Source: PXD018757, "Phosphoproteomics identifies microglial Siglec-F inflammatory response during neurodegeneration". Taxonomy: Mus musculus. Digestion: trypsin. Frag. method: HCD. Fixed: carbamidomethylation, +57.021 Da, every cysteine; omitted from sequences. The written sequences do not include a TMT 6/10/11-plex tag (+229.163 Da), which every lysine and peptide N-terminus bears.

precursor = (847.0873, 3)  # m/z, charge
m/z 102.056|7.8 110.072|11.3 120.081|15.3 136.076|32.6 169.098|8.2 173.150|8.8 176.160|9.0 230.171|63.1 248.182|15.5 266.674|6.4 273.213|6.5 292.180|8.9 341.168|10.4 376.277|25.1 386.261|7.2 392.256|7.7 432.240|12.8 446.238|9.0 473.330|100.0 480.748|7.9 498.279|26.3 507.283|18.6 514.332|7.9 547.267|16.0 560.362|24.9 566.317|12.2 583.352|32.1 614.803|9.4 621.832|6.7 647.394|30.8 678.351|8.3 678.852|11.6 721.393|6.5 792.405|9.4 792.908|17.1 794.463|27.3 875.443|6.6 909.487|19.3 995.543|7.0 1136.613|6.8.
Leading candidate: QRS[Phospho]PLSDYM[Oxidation]NLDFSSPK, 0.99
Modifications: phosphorylation on S3 and oxidation on M9
Elemental formula: C102[13C]8H174N25[15N]2O37PS
Monoisotopic mass: 2538.2231 Da
Precursor error: +6.7 ppm
Intensity explained: 69%
Bond coverage: 11 of 16
From protein: Insulin receptor substrate 2 (Irs2, P81122)
Protein positions: 963-979
Species: Mus musculus
Precursor neutral mass: 2538.240 Da
Stretches of unproven order: Q1-R2, P4-L5, S6-D7, Y8-M9, N10-L11
Explained peaks:
120.081	imm(F)
136.076	imm(Y)
230.171	tag ion
292.180	b3-H3PO4++
341.168	b3++
376.277	y1
446.238	b5++
473.330	y2
480.748	b6-H2O++
498.279	b7-H3PO4++
514.332	b2
547.267	b7++
560.362	y3
583.352	b3-H3PO4
647.394	y4
794.463	y5
909.487	y6
995.543	b7-H3PO4
1136.613	y8